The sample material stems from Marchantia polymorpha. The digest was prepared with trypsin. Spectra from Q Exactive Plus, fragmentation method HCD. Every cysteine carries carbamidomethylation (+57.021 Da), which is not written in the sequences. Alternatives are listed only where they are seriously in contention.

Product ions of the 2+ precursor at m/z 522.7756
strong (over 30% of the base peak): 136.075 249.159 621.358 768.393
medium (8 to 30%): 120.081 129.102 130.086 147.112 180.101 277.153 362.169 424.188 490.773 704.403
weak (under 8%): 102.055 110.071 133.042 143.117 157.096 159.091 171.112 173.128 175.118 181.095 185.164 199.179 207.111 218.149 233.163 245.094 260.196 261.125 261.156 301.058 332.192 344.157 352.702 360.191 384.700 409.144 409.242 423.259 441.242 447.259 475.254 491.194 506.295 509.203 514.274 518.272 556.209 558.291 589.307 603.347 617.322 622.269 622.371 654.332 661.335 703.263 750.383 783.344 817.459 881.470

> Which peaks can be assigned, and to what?
- 147.112: y1+ +K
- 260.196: y2+ +I
- 423.259: y3+ +Y
- 621.358: y5+ +PT
- 768.393: y6+ +M[+15.9949]
- 384.700: y6++
- 881.470: y7+ +I
- 441.242: y7++
- 277.153: b2+ +YI
- 424.188: b3+ +M[+15.9949]
- 129.102: y1-H2O+
- 130.086: y1-NH3+
- 506.295: y4-H2O+
- 603.347: y5-H2O+
- 750.383: y6-H2O+
- 352.702: y6-CH4SO++
- 409.242: y7-CH4SO++
- 360.191: b3-CH4SO+
- 558.291: b5-CH4SO+
- 249.159: a2+
- 490.773: prec-CH4SO++
- 245.094: int. M[+15.9949]P
- 261.125: int. IM[+15.9949]
- 344.157: int. PTY-H2O
- 362.169: int. PTY
- 475.254: int. PTYI
- 509.203: int. M[+15.9949]PTY
- 136.075: imm. Y

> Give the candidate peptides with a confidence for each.
YIM[+15.9949]PTYIK
Reliability: 99%

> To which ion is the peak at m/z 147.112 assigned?
m/z 147.112 is due to y1+, that is, the last residue (K), charge 1+.

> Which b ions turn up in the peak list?
b2 and b3.